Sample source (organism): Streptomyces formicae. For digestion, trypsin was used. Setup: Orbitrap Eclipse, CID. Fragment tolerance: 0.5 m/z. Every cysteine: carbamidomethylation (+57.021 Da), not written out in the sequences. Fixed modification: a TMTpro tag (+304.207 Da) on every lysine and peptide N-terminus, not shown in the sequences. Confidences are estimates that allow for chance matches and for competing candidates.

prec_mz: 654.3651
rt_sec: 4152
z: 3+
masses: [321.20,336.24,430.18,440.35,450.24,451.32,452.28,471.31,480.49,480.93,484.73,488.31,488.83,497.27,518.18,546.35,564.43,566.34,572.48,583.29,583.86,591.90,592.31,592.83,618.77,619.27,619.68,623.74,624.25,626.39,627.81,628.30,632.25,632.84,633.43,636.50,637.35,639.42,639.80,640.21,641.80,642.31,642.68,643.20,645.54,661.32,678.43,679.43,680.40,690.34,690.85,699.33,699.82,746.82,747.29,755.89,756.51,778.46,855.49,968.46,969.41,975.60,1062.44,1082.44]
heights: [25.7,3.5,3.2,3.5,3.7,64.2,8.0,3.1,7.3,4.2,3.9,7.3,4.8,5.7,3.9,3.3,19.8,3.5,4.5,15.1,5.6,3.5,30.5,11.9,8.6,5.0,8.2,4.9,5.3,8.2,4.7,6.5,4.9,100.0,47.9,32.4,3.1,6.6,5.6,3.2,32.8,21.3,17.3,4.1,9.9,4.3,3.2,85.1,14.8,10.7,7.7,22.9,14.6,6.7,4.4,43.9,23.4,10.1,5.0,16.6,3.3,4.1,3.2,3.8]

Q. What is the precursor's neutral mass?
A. A neutral mass of 1960.073 Da follows from (m/z − 1.00728) × 3.

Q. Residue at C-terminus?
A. The residue is lysine (K).

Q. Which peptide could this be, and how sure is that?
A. SYAGDGINTVDLK (confident, 99%)

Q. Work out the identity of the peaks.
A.
m/z 451.32: y1
m/z 452.28: y1 13C
m/z 484.73: b7²⁺
m/z 497.27: y6²⁺
m/z 546.35: y2-H2O
m/z 564.43: y2
m/z 583.29: b9-H2O²⁺
m/z 592.31: b9²⁺
m/z 626.39: b3
m/z 632.84: b10-H2O²⁺
m/z 639.80: y9²⁺
m/z 641.80: b10²⁺
m/z 679.43: y3
m/z 680.40: y3 13C
m/z 690.34: b11-H2O²⁺
m/z 699.33: b11²⁺
m/z 755.89: b12²⁺
m/z 778.46: y4
m/z 855.49: b6
m/z 968.46: b7
m/z 969.41: b7 13C
m/z 975.60: y6-H2O

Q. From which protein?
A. Phosphate-binding protein (KY5_3809, A0A291QBG6), residues 255 to 267.

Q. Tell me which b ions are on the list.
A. b3, b6, b7, b9, b10, b11 and b12.

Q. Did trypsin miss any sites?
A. No, none.

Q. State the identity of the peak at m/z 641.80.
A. At m/z 641.80: b10²⁺, corresponding to the first 10 residues (SYAGDGINTV), charge 2+.